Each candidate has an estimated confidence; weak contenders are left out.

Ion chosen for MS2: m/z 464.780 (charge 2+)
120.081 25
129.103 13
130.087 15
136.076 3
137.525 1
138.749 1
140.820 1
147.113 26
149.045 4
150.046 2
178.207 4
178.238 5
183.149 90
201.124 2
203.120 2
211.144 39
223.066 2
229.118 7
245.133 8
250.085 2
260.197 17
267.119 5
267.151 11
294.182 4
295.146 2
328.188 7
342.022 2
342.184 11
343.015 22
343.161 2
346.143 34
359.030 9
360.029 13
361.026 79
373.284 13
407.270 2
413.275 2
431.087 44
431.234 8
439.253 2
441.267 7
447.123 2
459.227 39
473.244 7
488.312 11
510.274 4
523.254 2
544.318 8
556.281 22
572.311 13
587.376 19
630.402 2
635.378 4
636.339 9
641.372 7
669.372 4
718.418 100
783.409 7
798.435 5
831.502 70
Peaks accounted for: [(147.113, "y1 +K"), (260.197, "y2 +I"), (373.284, "y3 +L"), (488.312, "y4 +D"), (587.376, "y5 +V"), (718.418, "y6 +M"), (831.502, "y7 +L"), (211.144, "b2 +PL"), (342.184, "b3 +M"), (556.281, "b5 +VD"), (669.372, "b6 +L"), (129.103, "y1-H2O"), (130.087, "y1-NH3"), (183.149, "a2"), (641.372, "a6"), (201.124, "int. DL-CO"), (229.118, "int. DL"), (245.133, "int. LM"), (328.188, "int. VDL"), (346.143, "int. MVD"), (459.227, "int. LMVD")]
Candidates:
  PLMVDLIK	confident, 99%
Monoisotopic mass: 927.5463 Da
Bonds covered: 7 of 7
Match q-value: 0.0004
Observed mass: 927.545 Da

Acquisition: The study's record names Spodoptera frugiperda and Trichoplusia ni. Conditions of this sample: strain: High Five; material: cells; extract: tryptic peptides, high pH reversed-phase prefractionated; method: MaxQuant Andromeda peak list, HCD FTMS. Peptides were produced with trypsin as the protease. Where isotope peaks gave a fragment's charge, it was converted to its singly charged m/z.